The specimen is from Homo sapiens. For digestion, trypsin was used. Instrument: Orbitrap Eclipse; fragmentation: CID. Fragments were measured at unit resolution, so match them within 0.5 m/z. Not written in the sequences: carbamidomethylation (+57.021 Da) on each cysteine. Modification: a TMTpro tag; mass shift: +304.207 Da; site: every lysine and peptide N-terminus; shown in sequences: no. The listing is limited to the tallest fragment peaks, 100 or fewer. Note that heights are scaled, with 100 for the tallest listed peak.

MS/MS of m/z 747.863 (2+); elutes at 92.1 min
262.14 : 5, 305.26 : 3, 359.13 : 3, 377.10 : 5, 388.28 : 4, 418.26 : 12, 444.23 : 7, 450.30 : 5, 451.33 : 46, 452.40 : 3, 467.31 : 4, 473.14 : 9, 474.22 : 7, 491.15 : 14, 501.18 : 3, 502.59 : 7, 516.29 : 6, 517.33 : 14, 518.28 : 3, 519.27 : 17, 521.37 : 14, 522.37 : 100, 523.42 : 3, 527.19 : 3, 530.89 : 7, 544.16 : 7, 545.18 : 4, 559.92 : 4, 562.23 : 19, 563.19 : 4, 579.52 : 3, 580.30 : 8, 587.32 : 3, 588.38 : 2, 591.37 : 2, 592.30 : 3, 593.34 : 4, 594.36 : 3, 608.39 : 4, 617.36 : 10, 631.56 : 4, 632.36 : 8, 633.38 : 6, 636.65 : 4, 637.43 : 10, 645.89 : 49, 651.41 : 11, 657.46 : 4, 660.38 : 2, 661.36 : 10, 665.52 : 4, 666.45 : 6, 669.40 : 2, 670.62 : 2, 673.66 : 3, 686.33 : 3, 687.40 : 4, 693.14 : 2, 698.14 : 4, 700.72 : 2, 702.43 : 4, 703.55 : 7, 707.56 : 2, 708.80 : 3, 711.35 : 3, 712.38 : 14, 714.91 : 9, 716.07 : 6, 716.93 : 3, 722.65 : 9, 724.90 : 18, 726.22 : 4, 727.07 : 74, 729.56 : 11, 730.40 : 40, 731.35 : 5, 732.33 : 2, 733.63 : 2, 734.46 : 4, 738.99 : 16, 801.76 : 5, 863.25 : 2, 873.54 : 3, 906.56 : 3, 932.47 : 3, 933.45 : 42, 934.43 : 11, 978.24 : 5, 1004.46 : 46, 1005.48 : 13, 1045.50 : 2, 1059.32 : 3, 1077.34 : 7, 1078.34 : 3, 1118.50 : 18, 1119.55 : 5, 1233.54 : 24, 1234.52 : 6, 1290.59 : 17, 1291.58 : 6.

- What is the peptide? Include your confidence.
  1) IVDDWANDGW | 99%

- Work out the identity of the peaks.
  y2 = 262.14, y3-H2O = 359.13, y3 = 377.10, b1 = 418.26, y4-H2O = 473.14, y4 = 491.15, b2 = 517.33, b2 13C = 518.28, y5-H2O = 544.16, y5 = 562.23, y5 13C = 563.19, b3 = 632.36, precursor-H2O++ = 738.99, y7 = 863.25, b5 = 933.45, b5 13C = 934.43, y8 = 978.24, b6 = 1004.46, b6 13C = 1005.48, y9-H2O = 1059.32, y9 = 1077.34, y9 13C = 1078.34, b7 = 1118.50, b7 13C = 1119.55, b8 = 1233.54, b8 13C = 1234.52, b9 = 1290.59, b9 13C = 1291.58

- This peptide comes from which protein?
  Calnexin (CANX, P27824), residues 446 to 455.

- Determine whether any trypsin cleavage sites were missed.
  No.